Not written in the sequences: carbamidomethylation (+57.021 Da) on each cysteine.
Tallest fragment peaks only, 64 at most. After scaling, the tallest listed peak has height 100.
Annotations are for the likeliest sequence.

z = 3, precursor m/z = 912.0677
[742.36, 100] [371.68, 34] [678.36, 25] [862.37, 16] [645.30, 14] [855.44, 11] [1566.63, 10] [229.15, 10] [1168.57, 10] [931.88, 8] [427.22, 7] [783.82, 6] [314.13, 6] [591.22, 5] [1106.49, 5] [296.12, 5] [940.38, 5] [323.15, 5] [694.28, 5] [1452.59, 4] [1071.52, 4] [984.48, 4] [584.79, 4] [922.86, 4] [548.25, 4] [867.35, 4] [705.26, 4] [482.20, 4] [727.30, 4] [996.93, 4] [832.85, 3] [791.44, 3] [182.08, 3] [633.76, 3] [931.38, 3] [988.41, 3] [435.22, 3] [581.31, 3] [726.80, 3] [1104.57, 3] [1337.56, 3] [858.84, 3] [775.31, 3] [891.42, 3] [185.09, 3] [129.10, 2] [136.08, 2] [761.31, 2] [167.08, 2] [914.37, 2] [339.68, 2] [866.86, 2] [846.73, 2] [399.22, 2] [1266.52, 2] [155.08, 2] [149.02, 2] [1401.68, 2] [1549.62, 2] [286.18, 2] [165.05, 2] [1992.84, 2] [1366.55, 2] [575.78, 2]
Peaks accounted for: 548.25 is y4+, 645.30 is y5+, 323.15 is y5++, 742.36 is y6+, 371.68 is y6++, 855.44 is y7+, 984.48 is y8+, 1071.52 is y9+, 1168.57 is y10+, 584.79 is y10++, 482.20 is b5+, 694.28 is b7+, 862.37 is b9+, 1106.49 is b11+, 1266.52 is b12+, 633.76 is b12++, 1337.56 is b13+, 1452.59 is b14+, 726.80 is b14++, 1566.63 is b15+, 783.82 is b15++, 940.38 is b18++, 1992.84 is b19+, 996.93 is b19++, 581.31 is y5-CH4SO+, 678.36 is y6-CH4SO+, 339.68 is y6-CH4SO++, 791.44 is y7-CH4SO+, 1104.57 is y10-CH4SO+, 575.78 is y10-H2O++, 775.31 is b15-NH3++, 866.86 is b17-H2O++, 867.35 is b17-NH3++, 931.38 is b18-H2O++, 988.41 is b19-NH3++, 167.08 is int(PS-H2O), 185.09 is int(PS), 296.12 is int(PSE-H2O), 314.13 is int(PSE), 427.22 is int(PSEL), 591.22 is int(PFCAD), 705.26 is int(PFCADN), 727.30 is b14++ isotope
Top candidate: AEGSHPDPAPFCADNPSELPPPM[Oxidation]ER
Reliability: 99%
Modified residues: oxidation on M23
Backbone bonds with an ion: 14 of 24
Taxon: Homo sapiens
Residues the ladder does not order: A1-H5, P6-D7, P8-A9, P10-F11, P22-R25

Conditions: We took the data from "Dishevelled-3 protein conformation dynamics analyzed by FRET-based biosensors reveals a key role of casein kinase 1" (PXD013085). The material is from Homo sapiens. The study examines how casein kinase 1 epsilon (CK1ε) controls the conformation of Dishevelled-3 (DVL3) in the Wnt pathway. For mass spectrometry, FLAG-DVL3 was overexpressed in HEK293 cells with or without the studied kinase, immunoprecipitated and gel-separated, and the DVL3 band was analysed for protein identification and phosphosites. Sample details: strain: HEK293; material: immunoprecipitated FLAG-DVL3 gel band from cells; genotype: FLAG-DVL3 overexpression; extract: TiO2 phosphopeptide enrichment; method: nanoLC-MS/MS DDA HCD, 65 min gradient. Enzyme: trypsin. Note that fragmentation was by HCD.